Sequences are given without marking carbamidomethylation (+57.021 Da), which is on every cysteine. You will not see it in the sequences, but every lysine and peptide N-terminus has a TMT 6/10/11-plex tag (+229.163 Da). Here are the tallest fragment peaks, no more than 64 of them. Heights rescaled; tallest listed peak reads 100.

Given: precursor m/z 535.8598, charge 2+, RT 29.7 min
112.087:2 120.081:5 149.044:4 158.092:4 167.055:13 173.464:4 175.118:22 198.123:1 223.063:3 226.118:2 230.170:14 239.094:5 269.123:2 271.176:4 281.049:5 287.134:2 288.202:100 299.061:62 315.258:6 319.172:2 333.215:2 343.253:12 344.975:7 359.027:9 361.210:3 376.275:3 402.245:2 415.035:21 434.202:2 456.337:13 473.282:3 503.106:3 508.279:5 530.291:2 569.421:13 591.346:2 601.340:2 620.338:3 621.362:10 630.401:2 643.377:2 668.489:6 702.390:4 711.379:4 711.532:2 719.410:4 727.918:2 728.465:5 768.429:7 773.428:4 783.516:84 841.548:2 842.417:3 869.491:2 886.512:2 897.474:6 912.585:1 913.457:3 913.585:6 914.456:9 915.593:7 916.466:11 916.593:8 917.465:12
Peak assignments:
mz,ion
112.087,imm. R-NH3
158.092,y1-NH3
175.118,y1
230.170,tag ion
271.176,y2-NH3
288.202,y2
315.258,a1
343.253,b1
456.337,b2
569.421,b3
668.489,b4
728.465,y6
783.516,b5
Top hit: LLLVDLR, probability 75% or ILLVDIR, probability 10% or ILLVDLR, probability 10%
The sequence fits with Ile and with Leu.
Measured neutral mass: 1069.705 Da

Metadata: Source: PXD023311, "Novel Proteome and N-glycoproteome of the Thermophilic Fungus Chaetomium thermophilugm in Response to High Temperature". The sample under study is from Thermochaetoides thermophila. Recorded for this sample: strain: CGMCC 3.17990; material: mycelium; medium: CCM medium; time: 3 days growth; temperature: 30, 50 and 55 °C mixed in one TMT set; fraction: 5. The digesting enzyme was trypsin. How were the spectra acquired? On Q Exactive Plus, using HCD.